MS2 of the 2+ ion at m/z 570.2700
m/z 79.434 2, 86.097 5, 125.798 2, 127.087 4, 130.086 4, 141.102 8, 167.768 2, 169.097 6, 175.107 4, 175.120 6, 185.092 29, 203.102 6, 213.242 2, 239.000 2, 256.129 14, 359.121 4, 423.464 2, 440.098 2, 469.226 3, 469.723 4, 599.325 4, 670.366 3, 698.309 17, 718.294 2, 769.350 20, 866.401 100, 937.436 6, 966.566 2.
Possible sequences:
1) TTAPAGSDTYR 0.99
Intensity explained: 83%
Backbone bonds with an ion: 5 of 10
Protein: Motility hub protein FimV (fimV, Q9HZA6)
Precursor neutral mass: 1138.525 Da
Interpreted peaks:
y8	866.401
b2-18	185.092
y7	769.350
y6	698.309
b3-18	256.129
internal-AP-28	141.102
internal-AP	169.097
y9	937.436
b2	203.102
y1	175.120
a2	175.107
y9^2+	469.226

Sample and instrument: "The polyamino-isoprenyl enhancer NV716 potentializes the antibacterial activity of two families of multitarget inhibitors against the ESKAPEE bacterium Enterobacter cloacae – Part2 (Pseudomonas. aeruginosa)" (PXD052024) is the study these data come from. Sample species: Pseudomonas aeruginosa BWHPSA046. Recorded for this sample: strain: PAO1; material: total cell lysate; extract: streptavidin enrichment of desthiobiotin-clicked proteins. Digestion was done with trypsin. Instrument | Q Exactive Plus. The software merged each recognised isotope cluster into one peak at charge 1.